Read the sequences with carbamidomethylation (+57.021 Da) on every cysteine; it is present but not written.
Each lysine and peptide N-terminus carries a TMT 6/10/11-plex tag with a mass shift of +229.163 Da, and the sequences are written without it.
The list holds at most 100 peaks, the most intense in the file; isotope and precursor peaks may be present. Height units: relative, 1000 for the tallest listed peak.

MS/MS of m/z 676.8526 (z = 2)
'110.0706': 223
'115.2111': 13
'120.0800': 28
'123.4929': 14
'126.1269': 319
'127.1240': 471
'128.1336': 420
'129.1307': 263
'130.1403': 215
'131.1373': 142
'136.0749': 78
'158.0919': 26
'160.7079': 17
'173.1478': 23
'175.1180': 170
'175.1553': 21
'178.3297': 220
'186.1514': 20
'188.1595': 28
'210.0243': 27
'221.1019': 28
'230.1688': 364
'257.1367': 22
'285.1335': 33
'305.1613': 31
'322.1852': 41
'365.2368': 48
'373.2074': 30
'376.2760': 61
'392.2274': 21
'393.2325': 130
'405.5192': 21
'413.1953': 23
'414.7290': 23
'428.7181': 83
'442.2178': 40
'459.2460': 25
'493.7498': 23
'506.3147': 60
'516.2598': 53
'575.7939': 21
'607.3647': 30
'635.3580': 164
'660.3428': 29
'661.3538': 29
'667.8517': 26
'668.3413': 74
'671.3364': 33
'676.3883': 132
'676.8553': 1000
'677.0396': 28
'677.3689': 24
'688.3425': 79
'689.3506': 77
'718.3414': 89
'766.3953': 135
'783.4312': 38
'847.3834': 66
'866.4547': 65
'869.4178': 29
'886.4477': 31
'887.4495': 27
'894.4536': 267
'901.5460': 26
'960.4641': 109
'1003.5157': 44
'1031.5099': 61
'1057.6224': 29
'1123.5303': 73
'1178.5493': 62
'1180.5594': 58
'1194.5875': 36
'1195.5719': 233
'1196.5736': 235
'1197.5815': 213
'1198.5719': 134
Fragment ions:
- y(1) +R, 175.1180
- y(2) +F, 322.1852
- y(3) +H, 459.2460
- y(5) +MQ, 718.3414
- y(6) +E, 847.3834
- y(7) +I, 960.4641
- b(1) +Y, 393.2325
- b(2) +I, 506.3147
- b(3) +E, 635.3580
- b(4) +M, 766.3953
- b(5) +Q, 894.4536
- b(6) +H, 1031.5099
- b(6)^2, 516.2598
- y(1)-17, 158.0919
- y(2)-17, 305.1613
- y(3)-17, 442.2178
- a(1), 365.2368
- a(3), 607.3647
- a(5), 866.4547
- a(6), 1003.5157
- p-17^2, 668.3413
- HF-28 internal, 257.1367
- HF internal, 285.1335
- H immonium, 110.0706
- F immonium, 120.0800
- Y immonium, 136.0749
- tag ion, 230.1688
- reporter, 126.1269
- reporter, 127.1240
- reporter, 128.1336
- reporter, 129.1307
- reporter, 130.1403
- reporter, 131.1373
Best candidate: YIEMQHFR
Match confidence: almost certain, 99%
Formula: C59[13C]4H94N15[15N]O15S
Mass error: -0.2 ppm
Backbone bonds with an ion: 7 of 7
Protein: ATP-dependent DNA/RNA helicase DHX36 (DHX36, Q9H2U1)
Position in protein: 197-204
Organism: Homo sapiens
Observed mass: 1351.691 Da
Order not shown by the fragments: none

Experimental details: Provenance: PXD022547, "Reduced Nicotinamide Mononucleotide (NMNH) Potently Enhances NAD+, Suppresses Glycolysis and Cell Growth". The biological source of the sample is Homo sapiens. Sample conditions: material: cultured cells. Peptides were generated by digestion with trypsin. MS2 spectra: HCD, acquired on Orbitrap Fusion Lumos.